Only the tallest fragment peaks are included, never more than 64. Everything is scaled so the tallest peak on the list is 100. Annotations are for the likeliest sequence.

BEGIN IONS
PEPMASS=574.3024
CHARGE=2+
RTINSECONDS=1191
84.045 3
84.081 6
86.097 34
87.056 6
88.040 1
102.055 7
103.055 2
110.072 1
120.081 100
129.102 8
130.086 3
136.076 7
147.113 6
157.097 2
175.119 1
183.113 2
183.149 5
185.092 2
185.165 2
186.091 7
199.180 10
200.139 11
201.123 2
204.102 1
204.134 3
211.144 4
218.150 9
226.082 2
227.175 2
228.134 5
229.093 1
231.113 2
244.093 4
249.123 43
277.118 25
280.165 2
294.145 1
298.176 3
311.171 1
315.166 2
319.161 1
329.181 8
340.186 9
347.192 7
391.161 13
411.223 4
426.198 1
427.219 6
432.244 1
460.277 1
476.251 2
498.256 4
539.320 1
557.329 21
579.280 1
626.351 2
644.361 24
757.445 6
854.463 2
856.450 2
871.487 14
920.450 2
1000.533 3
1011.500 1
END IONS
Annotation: {"imm. E-H2O": 84.045, "imm. K-NH3": 84.081, "imm. L/I": 86.097, "imm. N": 87.056, "imm. E": 102.055, "imm. F": 120.081, "y1-H2O": 129.102, "y1-NH3": 130.086, "y1": 147.113, "internal-SP-CO": 157.097, "internal-PI-CO": 183.149, "internal-SP": 185.092, "y2-H2O": 200.139, "y2-NH3": 201.123, "internal-PI": 211.144, "y2": 218.150, "internal-EN-H2O": 226.082, "internal-NI": 228.134, "internal-EN": 244.093, "a2": 249.123, "b2": 277.118, "internal-ISP-H2O": 280.165, "internal-ISP": 298.176, "internal-NIS": 315.166, "y3-H2O": 329.181, "internal-PIE": 340.186, "y3": 347.192, "b3": 391.161, "internal-PIEA": 411.223, "internal-SPIE": 427.219, "y4": 460.277, "y5-H2O": 539.320, "y5": 557.329, "y6-H2O": 626.351, "y6": 644.361, "y7": 757.445, "y8-NH3": 854.463, "y8": 871.487, "y9": 1000.533}
Putative IDs: {"FENISPIEAK": "99%"}
Elemental formula: C52H82N12O17
Matched intensity: 87%
Bond coverage: 9 of 9
Source protein: DUF2225 domain-containing protein (Cthe_1061, A3DEB4)
Residues: 67-76
Observed mass: 1146.590 Da
Residues the ladder does not order: none

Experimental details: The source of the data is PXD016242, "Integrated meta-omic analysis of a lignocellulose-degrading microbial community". Sample conditions: organism: SEM1b microbial consortium (Ruminiclostridium thermocellum, Coprothermobacter proteolyticus, Methanothermobacter thermautotrophicus and others); material: cells from culture; medium: spruce cellulose medium; time: 13 h. Digestion of the proteins employed trypsin. MS/MS on Q Exactive, fragmentation by HCD.